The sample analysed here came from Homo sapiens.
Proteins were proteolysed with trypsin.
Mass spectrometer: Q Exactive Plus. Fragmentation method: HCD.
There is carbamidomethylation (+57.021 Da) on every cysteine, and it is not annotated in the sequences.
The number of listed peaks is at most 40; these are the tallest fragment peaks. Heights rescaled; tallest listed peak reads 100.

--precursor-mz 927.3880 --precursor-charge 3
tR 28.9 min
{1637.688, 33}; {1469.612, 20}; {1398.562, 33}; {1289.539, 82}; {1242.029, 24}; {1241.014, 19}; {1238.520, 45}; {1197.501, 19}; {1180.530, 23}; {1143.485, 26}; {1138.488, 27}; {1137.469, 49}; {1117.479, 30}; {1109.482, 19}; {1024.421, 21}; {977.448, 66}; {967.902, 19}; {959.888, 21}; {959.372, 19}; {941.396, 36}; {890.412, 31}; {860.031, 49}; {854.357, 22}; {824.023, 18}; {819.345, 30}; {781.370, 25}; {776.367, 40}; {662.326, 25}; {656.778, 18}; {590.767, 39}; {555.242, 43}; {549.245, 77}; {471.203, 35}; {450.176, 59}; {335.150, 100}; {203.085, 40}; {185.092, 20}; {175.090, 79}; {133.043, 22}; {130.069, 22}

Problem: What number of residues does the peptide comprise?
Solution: It has 24 residues.

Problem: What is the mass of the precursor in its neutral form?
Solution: The expression (m/z − 1.00728) × 3 evaluates to 2779.142 Da.

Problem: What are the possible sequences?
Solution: MAPSCSVLHCPAACTCSNNIVDCR
Assignment confidence: near certain
Next best: -

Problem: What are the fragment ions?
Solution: 133.04 -> immonium C(cam), 175.09 -> a2, 185.09 -> int PS, 203.09 -> b2, 335.15 -> y2, 450.18 -> y3, 549.25 -> y4, 662.33 -> y5, 776.37 -> y6, 819.35 -> y14^2, 860.03 -> y22^3, 890.41 -> y7, 959.37 -> y16-17^2, 967.90 -> y16^2, 977.45 -> y8, 1024.42 -> y17^2, 1117.48 -> y19^2, 1137.47 -> y9, 1143.49 -> b10, 1197.50 -> y20^2, 1238.52 -> y10, 1241.01 -> y21^2, 1289.54 -> y22^2, 1398.56 -> y11, 1469.61 -> y12, 1637.69 -> y14